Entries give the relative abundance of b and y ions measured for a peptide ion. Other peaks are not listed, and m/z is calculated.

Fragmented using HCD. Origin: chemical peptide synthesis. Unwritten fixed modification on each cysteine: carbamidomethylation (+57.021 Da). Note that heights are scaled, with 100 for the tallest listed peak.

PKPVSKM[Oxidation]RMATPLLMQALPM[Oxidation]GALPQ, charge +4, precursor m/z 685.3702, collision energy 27
147.076   46% (y1+)
226.155   8% (b2+)
244.129   100% (y2+)
357.213   7% (y3+)
485.272   3% (y5+)
485.272   3% (b13+++)
522.967   5% (b14+++)
566.647   4% (b15+++)
609.333   11% (b16+++)
633.012   8% (b17+++)
670.707   3% (b18+++)
670.862   7% (b12++)
727.405   11% (b13++)
729.360   18% (y7+)
771.077   7% (b21+++)
783.947   24% (b14++)
784.439   17% (b7+)
794.756   10% (b22+++)
832.451   8% (b23+++)
842.444   34% (y8+)
849.467   12% (b15++)
913.481   11% (y9+)
913.496   11% (b16++)
949.015   12% (b17++)
1005.557   16% (b18++)
1191.630   9% (b22++)

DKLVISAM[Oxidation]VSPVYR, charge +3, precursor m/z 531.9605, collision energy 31
175.119   11% (y1+)
244.129   8% (b2+)
267.655   17% (y4++)
311.171   7% (y5++)
338.182   6% (y2+)
357.213   9% (b3+)
364.221   4% (b7++)
434.223   4% (y7++)
437.251   6% (y3+)
437.739   10% (b8++)
456.282   14% (b4+)
469.742   1% (y8++)
487.273   1% (b9++)
530.789   2% (b10++)
534.303   100% (y4+)
569.366   13% (b5+)
569.800   2% (y10++)
619.334   1% (y11++)
621.336   66% (y5+)
656.398   5% (b6+)
720.404   40% (y6+)
727.435   20% (b7+)
867.439   7% (y7+)
874.470   18% (b8+)
938.476   1% (y8+)
973.539   4% (b9+)
1025.508   2% (y9+)

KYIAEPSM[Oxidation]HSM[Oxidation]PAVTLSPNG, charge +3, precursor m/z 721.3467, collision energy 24
190.082   5% (y2+)
287.135   100% (y3+)
374.167   18% (y4+)
588.299   2% (y6+)
605.329   3% (b5+)
654.292   4% (b11++)
738.336   7% (b13++)
787.871   23% (b14++)
838.395   17% (b15++)
894.937   27% (b16++)
938.453   99% (b17++)
986.979   3% (b18++)
1017.469   3% (y19++)

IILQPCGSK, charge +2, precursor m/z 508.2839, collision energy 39
147.113   3% (y1+)
227.175   24% (b2+)
234.145   3% (y2+)
274.628   1% (y5++)
291.166   14% (y3+)
340.259   1% (b3+)
451.197   18% (y4+)
468.318   1% (b4+)
548.250   100% (y5+)
676.308   2% (y6+)
789.392   10% (y7+)
902.476   2% (y8+)

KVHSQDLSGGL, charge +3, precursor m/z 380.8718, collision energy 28
132.102   100% (y1+)
189.123   42% (y2+)
226.634   1% (b4++)
228.171   2% (b2+)
246.145   4% (y3+)
290.664   1% (b5++)
333.177   1% (y4+)
348.177   26% (b6++)
365.230   9% (b3+)
404.719   19% (b7++)
448.235   19% (b8++)
452.262   1% (b4+)
476.746   27% (b9++)
505.257   31% (b10++)
506.757   4% (y10++)
580.320   2% (b5+)
695.347   12% (b6+)
808.431   4% (b7+)

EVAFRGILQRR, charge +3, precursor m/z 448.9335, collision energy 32
166.114   2% (y2++)
175.119   72% (y1+)
229.118   15% (b2+)
230.143   4% (y3++)
286.685   8% (y4++)
300.155   2% (b3+)
331.220   3% (y2+)
343.227   2% (y5++)
371.738   26% (y6++)
387.219   1% (b7++)
449.788   3% (y7++)
459.279   9% (y3+)
523.323   13% (y8++)
558.841   100% (y9++)
572.363   6% (y4+)
585.841   22% (b10++)
603.325   1% (b5+)
608.375   19% (y10++)
660.346   2% (b6+)
742.468   2% (y6+)
773.430   2% (b7+)
886.515   2% (b8+)
1014.573   2% (b9+)

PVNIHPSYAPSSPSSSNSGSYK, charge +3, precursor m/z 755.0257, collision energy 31
147.113   8% (y1+)
197.128   11% (b2+)
199.108   2% (y3++)
281.161   2% (b5++)
310.176   7% (y2+)
311.171   17% (b3+)
373.203   14% (b7++)
397.208   4% (y3+)
424.255   14% (b4+)
454.230   8% (y4+)
454.735   14% (b8++)
490.253   34% (b9++)
507.230   90% (y10++)
538.780   9% (b10++)
541.262   11% (y5+)
550.746   13% (y11++)
561.314   52% (b5+)
582.296   9% (b11++)
642.789   36% (y13++)
655.305   10% (y6+)
658.367   4% (b6+)
678.307   5% (y14++)
742.337   17% (y7+)
745.399   5% (b7+)
829.369   31% (y8+)
851.881   7% (y17++)
908.462   18% (b8+)
916.401   46% (y9+)
979.500   78% (b9+)
1013.453   100% (y10+)
1033.974   3% (y20++)
1083.509   3% (y21++)
1100.485   21% (y11+)
1163.584   7% (b11+)
1187.517   17% (y12+)
1250.616   16% (b12+)
1284.570   23% (y13+)
1355.607   3% (y14+)

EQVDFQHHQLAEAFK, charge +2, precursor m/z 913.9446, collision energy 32
147.113   59% (y1+)
258.108   98% (b2+)
294.181   98% (y2+)
357.177   15% (b3+)
365.218   91% (y3+)
472.204   14% (b4+)
494.261   51% (y4+)
540.783   17% (y9++)
565.298   60% (y5+)
575.257   35% (b9++)
619.272   16% (b5+)
631.799   36% (b10++)
667.318   37% (b11++)
678.346   78% (y11++)
731.839   100% (b12++)
735.860   52% (y12++)
747.331   13% (b6+)
767.358   69% (b13++)
785.394   45% (y13++)
806.441   46% (y7+)
840.892   30% (b14++)
849.423   7% (y14++)
884.390   32% (b7+)
943.500   96% (y8+)
1021.449   34% (b8+)
1080.558   90% (y9+)
1149.507   34% (b9+)
1208.617   24% (y10+)
1262.591   34% (b10+)
1333.628   27% (b11+)
1355.686   25% (y11+)
1462.671   28% (b12+)
1470.712   45% (y12+)
1533.708   22% (b13+)
1569.781   24% (y13+)

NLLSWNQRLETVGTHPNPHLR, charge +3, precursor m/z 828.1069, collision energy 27
175.119   25% (y1+)
228.134   35% (b2+)
341.218   26% (b3+)
435.738   14% (y7++)
514.773   20% (y9++)
522.315   20% (y4+)
614.831   15% (y11++)
733.410   100% (y6+)
870.469   14% (y7+)
875.455   35% (b15++)
1028.035   15% (y17++)
1028.538   55% (y9+)
1029.529   15% (b18++)
1071.551   100% (y18++)
1098.059   13% (b19++)
1128.093   61% (y19++)
1612.844   11% (b14+)

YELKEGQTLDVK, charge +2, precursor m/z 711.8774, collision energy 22
147.113   18% (y1+)
246.181   88% (y2+)
293.113   39% (b2+)
361.208   11% (y3+)
406.197   16% (b3+)
474.292   4% (y4+)
509.282   13% (y9++)
534.292   7% (b4+)
565.824   100% (y10++)
575.340   5% (y5+)
589.290   15% (b10++)
630.346   8% (y11++)
638.825   4% (b11++)
663.335   17% (b5+)
720.356   3% (b6+)
760.420   28% (y7+)
848.415   3% (b7+)
889.463   43% (y8+)
949.463   2% (b8+)
1017.557   19% (y9+)
1062.547   4% (b9+)
1130.642   12% (y10+)
1177.573   63% (b10+)
1276.642   12% (b11+)

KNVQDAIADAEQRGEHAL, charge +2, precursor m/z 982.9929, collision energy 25
340.198   20% (y3+)
342.214   12% (b3+)
585.299   25% (b5+)
769.420   27% (b7+)
810.422   16% (y7+)
812.390   10% (y15++)
861.924   21% (y16++)
881.927   42% (b16++)
917.446   100% (b17++)
918.945   58% (y17++)
955.484   36% (b9+)
1010.501   44% (y9+)
1125.528   14% (y10+)
1196.565   37% (y11+)
1380.687   25% (y13+)